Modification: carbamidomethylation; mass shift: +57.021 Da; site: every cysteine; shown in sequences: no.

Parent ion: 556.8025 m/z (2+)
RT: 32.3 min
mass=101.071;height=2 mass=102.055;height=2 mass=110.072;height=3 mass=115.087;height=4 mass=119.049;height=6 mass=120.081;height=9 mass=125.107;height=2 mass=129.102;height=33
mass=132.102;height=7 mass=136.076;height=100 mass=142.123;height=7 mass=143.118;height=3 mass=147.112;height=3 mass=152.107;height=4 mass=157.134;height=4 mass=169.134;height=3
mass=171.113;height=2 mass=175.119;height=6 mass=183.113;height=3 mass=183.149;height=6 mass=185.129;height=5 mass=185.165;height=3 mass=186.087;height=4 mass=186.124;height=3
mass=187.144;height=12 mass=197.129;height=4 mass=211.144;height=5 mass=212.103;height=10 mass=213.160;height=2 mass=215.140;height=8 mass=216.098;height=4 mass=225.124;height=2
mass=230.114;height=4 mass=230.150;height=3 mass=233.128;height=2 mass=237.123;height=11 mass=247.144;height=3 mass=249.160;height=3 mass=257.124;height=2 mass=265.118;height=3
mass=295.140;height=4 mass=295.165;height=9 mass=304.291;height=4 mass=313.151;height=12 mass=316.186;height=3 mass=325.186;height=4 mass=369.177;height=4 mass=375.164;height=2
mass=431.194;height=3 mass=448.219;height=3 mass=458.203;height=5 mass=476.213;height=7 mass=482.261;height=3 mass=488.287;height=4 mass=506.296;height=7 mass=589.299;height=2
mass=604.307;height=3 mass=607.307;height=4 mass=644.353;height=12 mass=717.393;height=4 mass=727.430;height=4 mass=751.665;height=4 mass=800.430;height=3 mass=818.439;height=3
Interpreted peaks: 132.102 is y1 +I, 295.165 is y2 +Y, 607.307 is y5 +PNT, 215.140 is b2 +LT, 506.296 is b4 +KY, 717.393 is b6 +PN, 818.439 is b7 +T, 589.299 is y5-H2O, 197.129 is b2-H2O, 488.287 is b4-H2O, 800.430 is b7-H2O, 187.144 is a2, 212.103 is PN internal, 216.098 is NT internal, 230.150 is TK internal, 237.123 is TY-CO internal, 265.118 is TY internal, 295.140 is PNT-H2O internal, 313.151 is PNT internal, 375.164 is YPN internal, 476.213 is YPNT internal, 136.076 is immonium Y
Likeliest peptide: LTKYPNTYI
ID confidence: secure, 98%
Alternatives: none close
Molecular formula: C53H81N11O15 | Monoisotopic mass: 1111.5914 Da | Mass error: -0.8 ppm | Intensity explained: 54% | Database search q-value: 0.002 | Precursor neutral mass: 1111.590 Da

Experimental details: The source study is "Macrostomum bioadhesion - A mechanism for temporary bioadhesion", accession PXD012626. Organism(s): Macrostomum lignano. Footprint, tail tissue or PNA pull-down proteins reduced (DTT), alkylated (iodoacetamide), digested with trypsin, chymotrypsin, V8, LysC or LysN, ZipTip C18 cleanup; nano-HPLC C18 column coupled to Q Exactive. The sample: strain: DV1. The protease here was trypsin. Tandem mass spectra were obtained on Q Exactive by means of HCD fragmentation.